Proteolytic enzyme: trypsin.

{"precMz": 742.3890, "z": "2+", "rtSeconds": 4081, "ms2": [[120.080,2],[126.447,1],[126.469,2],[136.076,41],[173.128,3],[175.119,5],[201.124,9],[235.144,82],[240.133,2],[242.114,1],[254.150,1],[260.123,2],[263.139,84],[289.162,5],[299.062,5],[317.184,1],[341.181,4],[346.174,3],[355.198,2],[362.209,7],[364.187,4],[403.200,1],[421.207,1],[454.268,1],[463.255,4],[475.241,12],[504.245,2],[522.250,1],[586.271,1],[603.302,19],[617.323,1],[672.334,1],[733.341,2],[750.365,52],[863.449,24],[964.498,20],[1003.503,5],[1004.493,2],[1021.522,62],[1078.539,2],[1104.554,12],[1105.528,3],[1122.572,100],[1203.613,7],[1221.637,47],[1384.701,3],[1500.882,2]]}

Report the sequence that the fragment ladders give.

Precursor neutral mass is 1482.763 Da (m/z 742.3890, charge state 2+).

y fragments, read from the C-terminus, starting with one water and one proton (19.018):
y1 175.119: +156.101 = R
y2 289.162: +114.043 = N
y3 475.241: +186.079 = W
y4 603.302: +128.061 = Q
y5 750.365: +147.063 = F
y6 863.449: +113.084 = L/I
y7 964.498: +101.049 = T
y8 1021.522: +57.024 = G
y9 1122.572: +101.050 = T
y10 1221.637: +99.065 = V
y11 1384.701: +163.064 = Y
Gap between the last y ion and the whole peptide (MH+): 99.07 = V

Series: b; read from: N-terminus; start: a proton (1.007):
b2 263.139: +262.132 = a gap consistent with V + Y
b3 362.209: +99.070 = V
b4 463.255: +101.046 = T

The matched sequence, VYVTGTIFQWNR, has a theoretical mass of 1482.762 Da. Note that the steps do not separate L from I.

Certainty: 0.99
Ion assignments:
ion	m/z
y1	175.119
y2	289.162
y3	475.241
y4	603.302
y5	750.365
y6	863.449
y7	964.498
y8	1021.522
y9	1122.572
y10	1221.637
y11	1384.701
b2	263.139
b3	362.209
b4	463.255
y4-NH3	586.271
y5-NH3	733.341
y8-H2O	1003.503
y8-NH3	1004.493
y9-H2O	1104.554
a2	235.144
VT-CO internal	173.128
VT internal	201.124
TGT-H2O internal	242.114
TGT internal	260.123
YVT-H2O internal	346.174
YVT internal	364.187
YVTG internal	421.207
F immonium	120.080
Y immonium	136.076